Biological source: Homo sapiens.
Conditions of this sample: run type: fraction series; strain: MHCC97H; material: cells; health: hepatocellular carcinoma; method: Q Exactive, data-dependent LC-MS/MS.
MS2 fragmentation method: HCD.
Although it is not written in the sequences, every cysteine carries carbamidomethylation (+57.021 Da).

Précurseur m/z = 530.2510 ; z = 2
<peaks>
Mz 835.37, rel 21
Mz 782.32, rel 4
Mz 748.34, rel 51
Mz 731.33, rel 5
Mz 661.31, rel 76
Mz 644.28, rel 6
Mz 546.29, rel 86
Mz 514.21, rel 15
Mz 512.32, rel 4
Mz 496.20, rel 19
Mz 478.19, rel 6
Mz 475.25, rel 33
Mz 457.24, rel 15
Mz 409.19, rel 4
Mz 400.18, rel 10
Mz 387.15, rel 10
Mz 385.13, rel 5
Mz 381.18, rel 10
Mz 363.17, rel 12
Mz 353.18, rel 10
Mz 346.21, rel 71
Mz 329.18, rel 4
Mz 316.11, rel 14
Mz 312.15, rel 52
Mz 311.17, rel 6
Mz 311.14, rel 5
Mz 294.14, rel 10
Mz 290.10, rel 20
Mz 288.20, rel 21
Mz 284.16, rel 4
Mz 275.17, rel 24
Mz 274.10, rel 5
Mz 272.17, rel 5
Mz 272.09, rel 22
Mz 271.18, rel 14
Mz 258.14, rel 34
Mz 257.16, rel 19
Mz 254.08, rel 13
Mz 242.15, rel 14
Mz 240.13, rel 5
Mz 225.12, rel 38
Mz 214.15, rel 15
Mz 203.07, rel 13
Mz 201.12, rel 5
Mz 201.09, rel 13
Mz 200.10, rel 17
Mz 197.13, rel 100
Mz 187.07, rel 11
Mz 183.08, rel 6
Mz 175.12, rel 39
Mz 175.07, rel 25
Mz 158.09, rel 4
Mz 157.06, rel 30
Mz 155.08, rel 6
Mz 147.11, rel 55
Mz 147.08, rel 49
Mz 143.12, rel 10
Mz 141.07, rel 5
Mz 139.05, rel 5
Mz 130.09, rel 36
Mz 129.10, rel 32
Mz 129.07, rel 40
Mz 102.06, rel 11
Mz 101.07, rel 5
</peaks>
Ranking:
* (pyro)-QLSSDAEAQK, probability 99%
Elemental formula: C43H70N12O19 | Calculated monoisotopic mass: 1058.4880 Da | Matched intensity: 81% | Backbone bonds with an ion: 8 of 9 | Source protein: TP53-binding protein 1 (TP53BP1, Q12888) | Location: 874-883 | Protein's organism: Homo sapiens | Precursor neutral mass: 1058.487 Da | Residues whose order the peaks leave open: Q1-L2
Fragment assignments: 197.13 a_2, 546.29 y_5, 661.31 y_6, 346.21 y_3, 147.11 y_1, 312.15 b_3, 748.34 y_7, 147.08 internal SS-CO, 225.12 b_2, 130.09 y_1-NH3, 258.14 y_2-NH3, 475.25 y_4, 129.10 y_1-H2O, 157.06 internal SS-H2O, 175.07 internal SS, 275.17 y_2, 272.09 internal SSD-H2O, 835.37 y_8, 290.10 internal SSD, 496.20 b_5-H2O, 257.16 y_2-H2O, 200.10 internal AQ, 514.21 b_5, 457.24 y_4-H2O, 316.11 internal DAE, 201.09 internal AE, 203.07 internal SD, 102.06 immonium E, 187.07 internal DA, 387.15 internal DAEA, 381.18 b_4-H2O, 400.18 internal AEAQ, 294.14 b_3-H2O, 183.08 internal AE-H2O, 644.28 y_6-NH3, 731.33 y_7-NH3, 274.10 internal SDA, 101.07 immonium Q, 201.12 internal LS, 284.16 a_3, 329.18 y_3-NH3, 409.19 y_8-H2O²⁺